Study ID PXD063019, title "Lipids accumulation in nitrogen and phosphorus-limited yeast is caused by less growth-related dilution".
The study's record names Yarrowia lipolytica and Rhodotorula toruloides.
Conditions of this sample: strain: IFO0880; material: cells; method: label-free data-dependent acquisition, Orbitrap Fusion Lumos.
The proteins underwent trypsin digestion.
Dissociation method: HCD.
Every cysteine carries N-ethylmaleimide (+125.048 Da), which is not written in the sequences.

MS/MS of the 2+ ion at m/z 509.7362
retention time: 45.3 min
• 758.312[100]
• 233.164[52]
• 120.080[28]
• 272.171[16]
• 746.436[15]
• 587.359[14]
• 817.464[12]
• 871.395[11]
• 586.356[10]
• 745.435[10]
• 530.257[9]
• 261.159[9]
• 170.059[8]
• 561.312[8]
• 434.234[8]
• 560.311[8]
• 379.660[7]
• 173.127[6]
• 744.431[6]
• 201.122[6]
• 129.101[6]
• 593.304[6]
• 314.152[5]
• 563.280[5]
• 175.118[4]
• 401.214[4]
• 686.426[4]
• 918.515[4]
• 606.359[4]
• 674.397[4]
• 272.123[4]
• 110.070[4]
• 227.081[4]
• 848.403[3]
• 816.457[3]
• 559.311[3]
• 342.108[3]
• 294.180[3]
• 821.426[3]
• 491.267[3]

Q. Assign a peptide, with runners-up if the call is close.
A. FICEEPR 99%

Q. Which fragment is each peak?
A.
120.080: imm F
175.118: y1
233.164: a2
261.159: b2
272.171: y2
379.660: y5++
401.214: y3
530.257: y4
758.312: y5
871.395: y6

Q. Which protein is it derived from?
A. methylmalonate-semialdehyde dehydrogenase (CoA acylating) (Rt10032_c02g0941, A0A511KBZ8, Rhodotorula toruloides), residues 263 to 269 (not unique: other genes encoding it, 3).

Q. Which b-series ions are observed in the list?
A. b2.